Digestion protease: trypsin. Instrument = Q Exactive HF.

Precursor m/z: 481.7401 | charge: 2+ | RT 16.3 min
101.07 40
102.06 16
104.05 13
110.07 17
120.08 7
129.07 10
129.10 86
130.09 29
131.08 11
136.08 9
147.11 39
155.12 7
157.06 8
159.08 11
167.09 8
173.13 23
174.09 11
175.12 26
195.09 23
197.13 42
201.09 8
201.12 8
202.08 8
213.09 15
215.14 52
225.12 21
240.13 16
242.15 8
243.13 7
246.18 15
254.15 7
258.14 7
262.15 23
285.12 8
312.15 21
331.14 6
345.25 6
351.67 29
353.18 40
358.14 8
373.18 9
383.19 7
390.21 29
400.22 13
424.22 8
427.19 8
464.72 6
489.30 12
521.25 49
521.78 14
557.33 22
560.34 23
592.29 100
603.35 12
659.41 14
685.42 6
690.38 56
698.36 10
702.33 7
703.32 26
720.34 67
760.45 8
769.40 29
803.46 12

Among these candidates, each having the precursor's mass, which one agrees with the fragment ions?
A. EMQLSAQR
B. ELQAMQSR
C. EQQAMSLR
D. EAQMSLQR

B, sequence ELQAMQSR.

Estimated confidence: very high
Fragment ions:
* 175.12 = y1
* 262.15 = y2
* 390.21 = y3
* 521.25 = y4
* 592.29 = y5
* 720.34 = y6
* 243.13 = b2
* 373.18 = y3-NH3
* 702.33 = y6-H2O
* 703.32 = y6-NH3
* 351.67 = y6-H2O++
* 225.12 = b2-H2O
* 353.18 = b3-H2O
* 424.22 = b4-H2O
* 102.06 = a1
* 215.14 = a2
* 242.15 = LQ internal
* 331.14 = QAM internal
* 101.07 = immonium Q
* 104.05 = immonium M
Likely also present: KEAAPMEKPDVVK, charge 3, m/z 481.26; its peaks: y1 147.11, y2 246.18, b2 258.14, y3 345.25, b4 400.22, y5 557.33, y6 685.42